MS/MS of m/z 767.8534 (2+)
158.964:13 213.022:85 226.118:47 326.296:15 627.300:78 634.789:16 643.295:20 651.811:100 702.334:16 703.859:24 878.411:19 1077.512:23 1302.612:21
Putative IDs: {"MTPQAQNHPSHMR": "90%"}
Formula: C62H99N23O19S2; Error: -0.4 ppm; Explained intensity: 68%; Source protein: Wiskott-Aldrich syndrome protein family member (DPMN_050697, A0A9D4HNB3); Position in protein: 304-316; Protein's organism: Dreissena polymorpha; Measured neutral mass: 1533.692 Da; Order not fixed by the main ion series: P3-Q4, A5-Q6, N7-H8, P9-R13
Marked peaks:
627.300 y5
878.411 y7
1077.512 y9
1302.612 y11
651.811 y11++
702.334 y12++
643.295 y11-NH3++
226.118 PQ internal

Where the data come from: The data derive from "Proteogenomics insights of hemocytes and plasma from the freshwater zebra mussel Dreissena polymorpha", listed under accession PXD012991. The sample was sourced from Dreissena polymorpha. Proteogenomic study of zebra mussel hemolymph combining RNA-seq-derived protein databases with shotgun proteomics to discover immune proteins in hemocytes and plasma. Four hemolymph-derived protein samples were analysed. Proteolysis was carried out with trypsin. Tandem mass spectra were obtained on Q Exactive.